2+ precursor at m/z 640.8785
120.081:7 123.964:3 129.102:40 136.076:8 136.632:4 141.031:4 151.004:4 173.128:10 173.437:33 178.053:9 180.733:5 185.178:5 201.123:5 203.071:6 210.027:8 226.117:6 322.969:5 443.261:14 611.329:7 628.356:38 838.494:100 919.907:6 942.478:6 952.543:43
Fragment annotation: 628.36 (y(5)) | 838.49 (y(7)) | 952.54 (y(8)) | 201.12 (b(2)) | 443.26 (b(4)) | 611.33 (y(5)-17) | 173.13 (a(2))
Assignment: SLKNPIPLWGR, very likely, 90%
Chemical formula: C60H97N17O14; Calculated mass: 1279.7401 Da; Share of listed intensity explained: 57%; Cleavages seen: 4 of 10; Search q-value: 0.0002; Source protein: Serine/threonine-protein kinase 31 (Stk31, Q99MW1); Species: Mus musculus; Order not shown by the fragments: S1-L2, P5-I6, P7-R11

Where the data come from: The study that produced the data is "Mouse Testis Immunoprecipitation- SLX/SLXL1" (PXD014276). Sample source (organism): Mus musculus. Digestion enzyme: trypsin. Acquired with HCD fragmentation.